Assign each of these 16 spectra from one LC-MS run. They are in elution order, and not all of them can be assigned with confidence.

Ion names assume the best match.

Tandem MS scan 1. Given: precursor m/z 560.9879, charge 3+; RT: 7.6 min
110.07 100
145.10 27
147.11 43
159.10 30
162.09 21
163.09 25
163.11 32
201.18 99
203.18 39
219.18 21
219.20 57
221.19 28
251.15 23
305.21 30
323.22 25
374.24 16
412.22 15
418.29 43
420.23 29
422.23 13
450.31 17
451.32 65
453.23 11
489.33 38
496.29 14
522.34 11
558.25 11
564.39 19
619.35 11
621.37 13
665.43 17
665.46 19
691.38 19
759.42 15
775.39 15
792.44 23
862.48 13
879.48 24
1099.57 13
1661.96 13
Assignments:
- H immonium, 110.07
- b1, 418.29
- y1, 451.32
- b2, 489.33
- y2, 564.39
- y3, 665.46
- b4, 691.38
- b5, 792.44
- b6, 879.48
- b8-H2O, 1099.57
Suggested sequence: [iTRAQ8plex]-LASDTSHTIK[iTRAQ8plex], probability 0.90
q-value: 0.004; Source protein: Aminotransferase class V domain-containing protein (Ahy_A07g031456, A0A445C415)

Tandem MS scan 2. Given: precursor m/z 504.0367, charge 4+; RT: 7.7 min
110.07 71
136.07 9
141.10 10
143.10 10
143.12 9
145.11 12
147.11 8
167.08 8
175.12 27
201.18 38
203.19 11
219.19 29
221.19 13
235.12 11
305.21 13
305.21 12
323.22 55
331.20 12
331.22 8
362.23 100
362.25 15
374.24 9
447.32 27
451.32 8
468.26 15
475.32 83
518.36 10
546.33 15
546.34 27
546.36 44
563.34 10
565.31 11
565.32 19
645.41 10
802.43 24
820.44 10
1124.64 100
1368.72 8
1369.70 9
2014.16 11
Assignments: nothing assigned
Suggested sequence: no reliable match

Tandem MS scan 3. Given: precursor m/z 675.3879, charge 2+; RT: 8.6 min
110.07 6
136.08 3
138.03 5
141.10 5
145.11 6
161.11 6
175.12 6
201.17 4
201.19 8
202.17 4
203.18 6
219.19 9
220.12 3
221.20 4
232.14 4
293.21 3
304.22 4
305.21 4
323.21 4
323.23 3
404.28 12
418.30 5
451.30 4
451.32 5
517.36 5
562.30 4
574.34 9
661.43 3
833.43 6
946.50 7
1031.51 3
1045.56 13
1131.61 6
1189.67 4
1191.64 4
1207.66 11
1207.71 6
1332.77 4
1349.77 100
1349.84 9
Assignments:
- y1, 175.12
- y2, 232.14
- cleaved tag, 305.21
- b1, 418.30
- parent, 1349.77
Suggested sequence: [iTRAQ8plex]-LGELQTTAGR, probability 0.45; or [iTRAQ8plex]-VLSAVGNTER, probability 0.10
Another sequence also explains some of the peaks.

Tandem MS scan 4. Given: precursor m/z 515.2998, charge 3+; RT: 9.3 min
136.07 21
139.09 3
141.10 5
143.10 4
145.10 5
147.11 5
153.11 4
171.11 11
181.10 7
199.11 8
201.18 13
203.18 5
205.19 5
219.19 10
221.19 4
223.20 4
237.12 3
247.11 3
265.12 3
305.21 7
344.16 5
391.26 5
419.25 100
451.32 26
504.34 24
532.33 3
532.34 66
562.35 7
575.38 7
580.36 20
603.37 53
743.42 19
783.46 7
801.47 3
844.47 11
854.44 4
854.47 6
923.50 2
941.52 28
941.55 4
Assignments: nothing assigned
Suggested sequence: not identified

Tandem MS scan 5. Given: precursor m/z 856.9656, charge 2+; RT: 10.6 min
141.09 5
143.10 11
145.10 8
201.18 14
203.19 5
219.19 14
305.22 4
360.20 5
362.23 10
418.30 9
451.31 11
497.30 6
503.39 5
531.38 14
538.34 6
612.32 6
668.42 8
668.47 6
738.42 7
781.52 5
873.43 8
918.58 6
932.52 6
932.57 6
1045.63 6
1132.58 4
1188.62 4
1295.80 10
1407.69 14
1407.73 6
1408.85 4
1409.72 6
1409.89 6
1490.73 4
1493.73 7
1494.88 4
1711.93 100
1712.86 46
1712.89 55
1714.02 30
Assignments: nothing assigned
Suggested sequence: unidentified

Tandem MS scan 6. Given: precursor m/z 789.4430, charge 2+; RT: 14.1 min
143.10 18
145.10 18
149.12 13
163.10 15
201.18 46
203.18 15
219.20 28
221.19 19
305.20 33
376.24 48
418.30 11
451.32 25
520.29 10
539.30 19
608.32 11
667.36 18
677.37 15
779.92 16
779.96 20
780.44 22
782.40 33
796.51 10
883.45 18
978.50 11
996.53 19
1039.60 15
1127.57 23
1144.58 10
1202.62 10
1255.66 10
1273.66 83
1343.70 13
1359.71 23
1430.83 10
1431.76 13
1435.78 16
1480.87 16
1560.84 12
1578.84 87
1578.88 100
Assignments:
- y1, 451.32
- y6^2, 520.29
- b3, 667.36
- parent-H2O^2, 780.44
- b4, 782.40
- b5, 883.45
- b6, 996.53
- b7, 1127.57
- y7, 1202.62
Suggested sequence: [iTRAQ8plex]-AYQDTLMK[iTRAQ8plex], probability 0.95
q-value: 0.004; Source protein: phosphoenolpyruvate carboxykinase (ATP) (Ahy_A08g038631, A0A445BU86)

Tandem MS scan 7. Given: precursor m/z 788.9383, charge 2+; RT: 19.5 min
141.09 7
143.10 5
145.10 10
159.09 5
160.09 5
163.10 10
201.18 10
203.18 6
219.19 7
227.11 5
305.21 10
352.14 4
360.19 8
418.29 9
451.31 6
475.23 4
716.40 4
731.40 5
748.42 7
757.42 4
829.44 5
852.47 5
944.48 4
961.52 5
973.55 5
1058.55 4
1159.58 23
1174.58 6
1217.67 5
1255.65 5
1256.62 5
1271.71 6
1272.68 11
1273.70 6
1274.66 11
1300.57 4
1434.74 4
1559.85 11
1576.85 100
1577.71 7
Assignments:
- cleaved tag, 305.21
- b1, 418.29
- y4, 475.23
- b4-NH3, 731.40
- b4, 748.42
- y7, 829.44
- y8, 944.48
- y9, 1058.55
- y10, 1159.58
- b8, 1217.67
Suggested sequence: [iTRAQ8plex]-ITNDLIQDNAR, probability 0.60

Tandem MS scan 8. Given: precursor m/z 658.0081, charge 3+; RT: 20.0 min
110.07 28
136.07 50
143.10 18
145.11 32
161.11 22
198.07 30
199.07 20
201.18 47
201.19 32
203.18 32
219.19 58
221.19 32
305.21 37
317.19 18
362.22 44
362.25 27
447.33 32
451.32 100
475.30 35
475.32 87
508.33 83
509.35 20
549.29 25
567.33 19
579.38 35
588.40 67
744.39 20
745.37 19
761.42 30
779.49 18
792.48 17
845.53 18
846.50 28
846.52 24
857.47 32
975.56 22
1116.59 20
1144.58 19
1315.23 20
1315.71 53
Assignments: nothing assigned
Suggested sequence: no reliable match

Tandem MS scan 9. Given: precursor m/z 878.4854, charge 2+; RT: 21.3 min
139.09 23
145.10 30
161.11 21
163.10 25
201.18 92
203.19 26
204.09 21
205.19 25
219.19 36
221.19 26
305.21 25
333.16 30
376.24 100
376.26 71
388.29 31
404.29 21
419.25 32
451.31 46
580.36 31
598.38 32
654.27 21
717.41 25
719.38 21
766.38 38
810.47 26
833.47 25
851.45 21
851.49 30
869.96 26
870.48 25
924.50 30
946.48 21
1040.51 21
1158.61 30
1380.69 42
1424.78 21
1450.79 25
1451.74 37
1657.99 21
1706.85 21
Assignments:
- cleaved tag, 305.21
- b1, 376.24
- y1, 451.31
- y2, 598.38
- b4, 717.41
- y4, 810.47
- parent-NH3^2, 869.96
- y5, 924.50
- b6, 946.48
- y9, 1380.69
Suggested sequence: [iTRAQ8plex]-APMIDNPDFK[iTRAQ8plex], probability 0.70

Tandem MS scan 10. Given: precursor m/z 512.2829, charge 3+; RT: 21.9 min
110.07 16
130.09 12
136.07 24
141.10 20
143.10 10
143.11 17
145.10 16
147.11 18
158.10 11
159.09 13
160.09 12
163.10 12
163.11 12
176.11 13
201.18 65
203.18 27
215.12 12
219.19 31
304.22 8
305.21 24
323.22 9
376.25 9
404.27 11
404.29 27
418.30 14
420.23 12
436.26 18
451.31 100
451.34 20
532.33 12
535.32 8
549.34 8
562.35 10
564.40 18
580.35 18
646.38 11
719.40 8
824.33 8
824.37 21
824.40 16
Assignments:
- b1, 404.29
- y1, 451.31
- b2, 535.32
Suggested sequence: [iTRAQ8plex]-VMSFEDAK[iTRAQ8plex], probability 0.25; or [iTRAQ8plex]-LVYC[Carbamidomethyl]DEK[iTRAQ8plex], probability 0.05
Another sequence also explains some of the peaks.

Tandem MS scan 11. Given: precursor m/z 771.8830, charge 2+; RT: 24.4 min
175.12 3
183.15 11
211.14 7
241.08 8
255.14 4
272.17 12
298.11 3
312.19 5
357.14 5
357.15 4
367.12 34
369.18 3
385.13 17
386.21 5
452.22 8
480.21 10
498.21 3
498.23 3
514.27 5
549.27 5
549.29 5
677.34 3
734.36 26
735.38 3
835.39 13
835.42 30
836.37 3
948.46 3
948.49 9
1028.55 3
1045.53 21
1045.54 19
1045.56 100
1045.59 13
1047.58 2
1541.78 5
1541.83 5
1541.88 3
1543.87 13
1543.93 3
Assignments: nothing assigned
Suggested sequence: unassigned

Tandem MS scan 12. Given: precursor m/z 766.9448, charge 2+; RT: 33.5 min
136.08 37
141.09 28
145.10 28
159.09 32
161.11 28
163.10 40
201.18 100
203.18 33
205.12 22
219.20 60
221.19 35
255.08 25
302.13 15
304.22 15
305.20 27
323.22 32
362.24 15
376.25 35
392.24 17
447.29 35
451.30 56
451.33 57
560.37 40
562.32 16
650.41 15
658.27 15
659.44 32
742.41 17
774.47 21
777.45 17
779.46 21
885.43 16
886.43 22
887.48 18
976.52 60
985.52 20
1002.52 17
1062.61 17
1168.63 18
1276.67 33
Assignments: nothing assigned
Suggested sequence: no peptide assigned
Some peaks fit a peptide that may have been co-isolated: [iTRAQ8plex]-AALVDSDWNIEEAQK[iTRAQ8plex] (3+), giving b2 447.29, b3 560.37, b4 659.44, b5 774.47, y4 779.46, b7 976.52

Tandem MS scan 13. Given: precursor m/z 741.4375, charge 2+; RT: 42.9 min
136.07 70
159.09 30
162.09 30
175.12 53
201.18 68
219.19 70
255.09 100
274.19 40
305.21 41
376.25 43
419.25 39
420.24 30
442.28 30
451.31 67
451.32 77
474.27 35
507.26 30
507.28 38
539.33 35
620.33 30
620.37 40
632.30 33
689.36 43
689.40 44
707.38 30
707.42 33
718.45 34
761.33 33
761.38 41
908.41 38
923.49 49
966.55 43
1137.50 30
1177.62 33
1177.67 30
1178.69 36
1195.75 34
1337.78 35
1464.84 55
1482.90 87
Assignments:
- y1, 175.12
- y2, 274.19
- cleaved tag, 305.21
- b1, 419.25
- b6, 966.55
Suggested sequence: [iTRAQ8plex]-NLSSFLIEVR, probability 0.75

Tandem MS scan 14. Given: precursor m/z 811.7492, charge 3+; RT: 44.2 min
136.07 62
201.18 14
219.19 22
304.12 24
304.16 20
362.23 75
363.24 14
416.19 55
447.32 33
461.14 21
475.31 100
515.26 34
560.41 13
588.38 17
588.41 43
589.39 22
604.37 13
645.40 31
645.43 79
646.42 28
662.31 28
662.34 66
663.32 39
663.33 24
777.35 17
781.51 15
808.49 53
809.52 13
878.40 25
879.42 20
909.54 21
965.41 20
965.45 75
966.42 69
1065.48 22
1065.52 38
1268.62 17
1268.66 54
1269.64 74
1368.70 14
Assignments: nothing assigned
Suggested sequence: not identified

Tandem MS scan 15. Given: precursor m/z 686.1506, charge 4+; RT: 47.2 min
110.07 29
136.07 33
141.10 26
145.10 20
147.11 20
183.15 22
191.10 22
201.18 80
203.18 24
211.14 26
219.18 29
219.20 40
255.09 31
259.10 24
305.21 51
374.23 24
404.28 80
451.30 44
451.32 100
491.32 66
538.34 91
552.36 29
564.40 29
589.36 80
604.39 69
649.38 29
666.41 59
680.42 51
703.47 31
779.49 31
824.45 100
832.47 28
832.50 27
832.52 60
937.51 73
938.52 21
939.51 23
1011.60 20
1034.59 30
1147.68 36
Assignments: nothing assigned
Suggested sequence: not identified

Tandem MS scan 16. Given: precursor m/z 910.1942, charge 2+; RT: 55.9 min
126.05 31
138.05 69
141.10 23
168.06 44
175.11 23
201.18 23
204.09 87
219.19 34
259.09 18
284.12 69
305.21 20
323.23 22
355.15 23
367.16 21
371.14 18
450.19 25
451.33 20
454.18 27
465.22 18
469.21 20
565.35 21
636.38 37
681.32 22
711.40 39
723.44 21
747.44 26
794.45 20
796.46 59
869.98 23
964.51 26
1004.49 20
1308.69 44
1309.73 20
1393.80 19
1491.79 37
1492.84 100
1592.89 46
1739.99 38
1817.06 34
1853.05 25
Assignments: nothing assigned
Suggested sequence: unknown

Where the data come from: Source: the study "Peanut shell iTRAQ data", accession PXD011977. Sample source (organism): Arachis hypogaea. Conditions of this sample: run type: fraction series; material: shell; extract: high-pH reversed-phase peptide fraction; itraq channels: mixed treatment conditions. The proteins had been digested by trypsin. The mass spectrometer was TripleTOF 5600.